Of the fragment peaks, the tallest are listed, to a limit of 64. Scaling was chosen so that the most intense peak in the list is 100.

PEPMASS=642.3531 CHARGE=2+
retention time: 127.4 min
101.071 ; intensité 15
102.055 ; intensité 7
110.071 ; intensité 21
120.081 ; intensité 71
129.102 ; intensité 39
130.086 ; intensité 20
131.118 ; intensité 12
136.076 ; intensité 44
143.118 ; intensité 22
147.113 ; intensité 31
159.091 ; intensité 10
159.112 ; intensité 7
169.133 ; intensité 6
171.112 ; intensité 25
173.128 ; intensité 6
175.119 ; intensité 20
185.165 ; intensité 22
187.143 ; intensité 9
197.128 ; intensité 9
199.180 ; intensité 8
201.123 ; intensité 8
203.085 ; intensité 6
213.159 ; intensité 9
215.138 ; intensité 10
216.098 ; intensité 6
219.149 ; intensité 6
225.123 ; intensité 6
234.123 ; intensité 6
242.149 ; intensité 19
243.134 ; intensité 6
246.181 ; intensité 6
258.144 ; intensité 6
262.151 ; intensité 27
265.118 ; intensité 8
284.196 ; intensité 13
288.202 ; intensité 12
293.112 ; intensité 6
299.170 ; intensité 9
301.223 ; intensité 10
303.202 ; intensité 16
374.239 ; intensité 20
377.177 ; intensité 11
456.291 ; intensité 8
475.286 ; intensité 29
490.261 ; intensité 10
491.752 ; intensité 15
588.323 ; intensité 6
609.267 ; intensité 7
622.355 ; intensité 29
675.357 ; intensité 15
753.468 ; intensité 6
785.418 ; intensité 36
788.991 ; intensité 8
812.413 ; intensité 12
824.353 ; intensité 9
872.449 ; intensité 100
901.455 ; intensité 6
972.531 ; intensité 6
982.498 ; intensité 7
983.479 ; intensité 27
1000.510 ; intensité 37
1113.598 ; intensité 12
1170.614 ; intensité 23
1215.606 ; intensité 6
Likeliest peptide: LGLQSYFTAGVK - confident, 99%
Explained intensity: 64%; Backbone bonds with an ion: 11 of 11; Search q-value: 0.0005; Order not shown by the fragments: none
Peak annotations:
* 147.113 = y(1)
* 246.181 = y(2)
* 303.202 = y(3)
* 374.239 = y(4)
* 475.286 = y(5)
* 622.355 = y(6)
* 785.418 = y(7)
* 872.449 = y(8)
* 1000.510 = y(9)
* 1113.598 = y(10)
* 1170.614 = y(11)
* 171.112 = b(2)
* 284.196 = b(3)
* 129.102 = y(1)-H2O
* 130.086 = y(1)-NH3
* 982.498 = y(9)-H2O
* 983.479 = y(9)-NH3
* 491.752 = y(9)-H2O(2+)
* 143.118 = a(2)
* 216.098 = int(QS)
* 242.149 = int(LQ)
* 299.170 = int(GLQ)
* 101.071 = Imm-Q
* 120.081 = Imm-F
* 136.076 = Imm-Y
Apparently also in the isolation window: GFTLRPGDGVIHSWLNR, 3+, precursor 642.34. Ions: y(1) 175.119, y(4) 588.323, y(5) 675.357, y(6) 812.413, b(9) 901.455

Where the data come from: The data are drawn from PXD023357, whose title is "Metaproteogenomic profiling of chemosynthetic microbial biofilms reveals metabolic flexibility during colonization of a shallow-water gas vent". Conditions of this sample: organism: microbial mat metagenome (Epsilon- and Gammaproteobacteria); material: filamentous microbial biofilm; setting: shallow-water marine gas vent, about 3 m depth; extract: total protein, Laemmli buffer and urea, in-gel trypsin digest; method: label-free nanoLC-MS/MS, C18, Q Exactive HF, data-dependent acquisition. Protein cleavage by trypsin.